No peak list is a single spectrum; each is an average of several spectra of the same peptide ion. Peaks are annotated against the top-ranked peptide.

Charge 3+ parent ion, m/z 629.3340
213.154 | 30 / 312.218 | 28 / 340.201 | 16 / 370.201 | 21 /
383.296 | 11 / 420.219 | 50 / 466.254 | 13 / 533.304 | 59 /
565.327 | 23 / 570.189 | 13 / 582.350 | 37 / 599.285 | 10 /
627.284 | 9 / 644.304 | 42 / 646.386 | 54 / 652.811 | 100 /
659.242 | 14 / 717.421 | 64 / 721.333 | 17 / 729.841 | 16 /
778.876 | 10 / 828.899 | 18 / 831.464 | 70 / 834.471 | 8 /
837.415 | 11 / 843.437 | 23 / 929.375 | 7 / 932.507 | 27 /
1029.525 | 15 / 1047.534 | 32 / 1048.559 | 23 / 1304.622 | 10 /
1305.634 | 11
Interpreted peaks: y3 +C[+57.0215]LK (420.219); y4 +I (533.304); y5 +L (646.386); y6 +A (717.421); y7 +N (831.464); y8 +T (932.507); y9 +N[+0.9840] (1047.534); y11 +PC[+57.0215] (1304.622); y11++ (652.811); y15++ (837.415); b2 +VL (213.154); b6 (582.350); y9-H2O (1029.525); y11-NH3++ (644.304); y14-H2O++ (778.876); y15-NH3++ (828.899); b6-NH3 (565.327); int LVV (312.218); int VVGN (370.201); int PC[+57.0215]N[+0.9840]TNA (659.242); y11 M+1 (1305.634)
Potential peptides:
1) VLVVGNPC[+57.0215]N[+0.9840]TNALIC[+57.0215]LK | almost certain
PTMs: carbamidomethylation on C8, deamidation on N9 and carbamidomethylation on C15
Monoisotopic mass: 1884.9801 Da
Intensity explained: 81%
Bond coverage: 9 of 16

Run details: The sample was sourced from Zea mays. The experiment used CID for fragmentation.